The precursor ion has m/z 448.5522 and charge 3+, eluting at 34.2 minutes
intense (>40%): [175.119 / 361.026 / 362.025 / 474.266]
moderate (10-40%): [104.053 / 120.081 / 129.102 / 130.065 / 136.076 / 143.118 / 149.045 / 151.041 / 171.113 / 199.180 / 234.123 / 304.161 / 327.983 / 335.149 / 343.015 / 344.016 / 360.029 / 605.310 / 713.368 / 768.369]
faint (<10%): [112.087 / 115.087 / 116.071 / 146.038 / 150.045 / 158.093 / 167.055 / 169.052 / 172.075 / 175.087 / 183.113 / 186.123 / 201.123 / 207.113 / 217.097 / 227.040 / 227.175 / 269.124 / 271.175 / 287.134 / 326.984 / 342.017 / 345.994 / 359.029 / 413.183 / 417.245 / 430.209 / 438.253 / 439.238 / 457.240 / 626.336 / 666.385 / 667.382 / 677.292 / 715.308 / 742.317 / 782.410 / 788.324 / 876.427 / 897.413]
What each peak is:
- 104.053: M immonium
- 112.087: R-NH3 immonium
- 120.081: F immonium
- 136.076: Y immonium
- 158.093: y1-NH3
- 175.119: y1
- 234.123: a2
- 287.134: y2-NH3
- 304.161: y2
- 417.245: y3
- 430.209: b4-NH3
- 457.240: y4-NH3
- 474.266: y4
- 605.310: y5
- 768.369: y6
- 897.413: y7
Candidate: NFGKEYMGIER
Estimated confidence: 99%
Formula: C59H90N16O18S
Calculated mass: 1342.6340 Da
Matched intensity: 36%
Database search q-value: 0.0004
Taxon: Priestia megaterium
Measured neutral mass: 1342.635 Da

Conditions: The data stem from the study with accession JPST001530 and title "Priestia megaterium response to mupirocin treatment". Organism of origin: Priestia megaterium NBRC 15308 = ATCC 14581. Sample conditions: strain: NBRC 15308 (ATCC 14581). The sample was digested using trypsin. Recorded on Q Exactive.